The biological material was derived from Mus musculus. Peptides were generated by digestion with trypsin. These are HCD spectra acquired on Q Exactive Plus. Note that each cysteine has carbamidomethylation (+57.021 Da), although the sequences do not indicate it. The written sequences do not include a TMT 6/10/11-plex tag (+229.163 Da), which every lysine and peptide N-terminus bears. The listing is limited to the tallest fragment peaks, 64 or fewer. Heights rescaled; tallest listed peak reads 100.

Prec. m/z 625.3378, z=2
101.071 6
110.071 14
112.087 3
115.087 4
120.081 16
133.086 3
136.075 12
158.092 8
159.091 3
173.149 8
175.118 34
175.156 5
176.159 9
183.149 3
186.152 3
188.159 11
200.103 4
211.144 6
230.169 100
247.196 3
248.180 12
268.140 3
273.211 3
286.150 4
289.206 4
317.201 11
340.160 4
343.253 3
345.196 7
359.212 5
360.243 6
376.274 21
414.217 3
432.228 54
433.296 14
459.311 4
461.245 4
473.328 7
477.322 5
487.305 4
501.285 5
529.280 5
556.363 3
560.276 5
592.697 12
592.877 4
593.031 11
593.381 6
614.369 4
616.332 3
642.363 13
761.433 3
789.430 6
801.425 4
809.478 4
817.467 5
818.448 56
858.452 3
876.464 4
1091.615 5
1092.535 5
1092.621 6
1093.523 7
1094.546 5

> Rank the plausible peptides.
SDPLFSAQR
Match probability: 0.99

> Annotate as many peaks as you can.
230.17 → intact tag
818.45 → y7
432.23 → b2
175.12 → y1
120.08 → imm. F
642.36 → b4
317.20 → b1
158.09 → y1-NH3
101.07 → imm. Q
789.43 → b5
529.28 → b3
501.29 → a3
286.15 → y2-NH3
614.37 → a4
876.46 → b6
461.25 → y4
801.43 → y7-NH3
289.21 → a1
858.45 → b6-H2O
761.43 → a5
616.33 → precursor-H2O++
112.09 → imm. R-NH3
414.22 → b2-H2O

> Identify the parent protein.
Set1/Ash2 histone methyltransferase complex subunit ASH2 (Ash2l, Q91X20), residues 311 to 319.

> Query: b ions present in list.
b1, b2, b3, b4, b5 and b6.